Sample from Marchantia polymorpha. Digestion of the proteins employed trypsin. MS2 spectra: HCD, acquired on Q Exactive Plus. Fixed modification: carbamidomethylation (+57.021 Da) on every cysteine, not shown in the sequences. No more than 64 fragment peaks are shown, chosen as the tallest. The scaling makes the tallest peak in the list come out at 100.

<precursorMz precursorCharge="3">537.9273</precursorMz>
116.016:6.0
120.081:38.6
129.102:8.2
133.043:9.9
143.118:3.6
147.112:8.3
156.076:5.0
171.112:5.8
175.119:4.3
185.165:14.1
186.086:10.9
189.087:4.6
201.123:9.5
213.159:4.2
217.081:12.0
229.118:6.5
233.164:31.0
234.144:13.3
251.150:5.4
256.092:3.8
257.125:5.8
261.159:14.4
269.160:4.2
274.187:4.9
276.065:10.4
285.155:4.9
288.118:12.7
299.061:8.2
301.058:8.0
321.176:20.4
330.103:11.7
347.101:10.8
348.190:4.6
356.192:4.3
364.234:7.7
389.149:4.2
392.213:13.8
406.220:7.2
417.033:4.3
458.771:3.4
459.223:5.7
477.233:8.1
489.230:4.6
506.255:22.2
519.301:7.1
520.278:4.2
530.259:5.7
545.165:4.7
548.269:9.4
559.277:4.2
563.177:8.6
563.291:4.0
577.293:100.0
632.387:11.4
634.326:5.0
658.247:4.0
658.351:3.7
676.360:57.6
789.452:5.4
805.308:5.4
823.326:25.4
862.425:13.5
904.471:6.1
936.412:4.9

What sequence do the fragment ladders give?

Precursor m/z = 537.9273, charge = 3+, neutral mass = 1610.760 Da.

Reading the y ions from the C-terminus, with water plus a proton (19.018) as the start:
y1 147.112: +128.094 = K
y2 234.144: +87.032 = S
y3 321.176: +87.032 = S
y4 392.213: +71.037 = A
y5 506.255: +114.042 = N
y6 577.293: +71.038 = A
y7 676.360: +99.067 = V
y9 904.471: +228.111 = possibly D + L/I, or E + V, or M + P (order not shown)
MH+ exceeds the last y ion by 707.30, corresponding to a gap of unknown composition

Here is the b series, read from the N-terminus and starting from a proton (1.007):
b2 261.159: +260.152 = possibly F + L/I (order not shown)
b3 348.190: +87.031 = S
b4 477.233: +129.043 = E
b5 548.269: +71.036 = A
b7 823.326: +275.057 = possibly C(+57.02) + D (order not shown)
b8 936.412: +113.086 = L/I

Given the precursor mass, the b ion at 548.269 and the y ion at 904.471 break bonds that are 160.03 apart: C(+57.02)
Given the precursor mass, the b ion at 823.326 and the y ion at 904.471 break bonds that are 115.02 apart: D

Reading, N- to C-terminus: [260.152 Da]SEACDLVANASSK (unresolved stretches are given as masses). Each L may be isoleucine.

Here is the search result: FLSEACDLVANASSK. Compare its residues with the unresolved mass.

The gap of 260.152 is FL, calculated 260.152.
Whole peptide: calculated 1610.761 Da, measured 1610.760.

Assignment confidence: high, 99%
Peak assignments:
y1 +K: 147.112
y2 +S: 234.144
y3 +S: 321.176
y4 +A: 392.213
y5 +N: 506.255
y6 +A: 577.293
y7 +V: 676.360
y9 +DL: 904.471
b2 +FL: 261.159
b3 +S: 348.190
b4 +E: 477.233
b5 +A: 548.269
b7 +CD: 823.326
b8 +L: 936.412
y1-H2O: 129.102
y5-NH3: 489.230
y6-H2O: 559.277
y7-H2O: 658.351
b4-H2O: 459.223
b5-H2O: 530.259
b7-H2O: 805.308
a2: 233.164
a5: 520.278
int(VA-CO): 143.118
int(VA): 171.112
int(LV-CO): 185.165
int(AN): 186.086
int(SE-CO): 189.087
int(LS): 201.123
int(LV): 213.159
int(SE): 217.081
int(DL): 229.118
int(ANA): 257.125
int(CD): 276.065
int(VAN): 285.155
int(SEA): 288.118
int(ACD): 347.101
int(VANA): 356.192
int(CDL): 389.149
F immonium: 120.081
C(cam) immonium: 133.043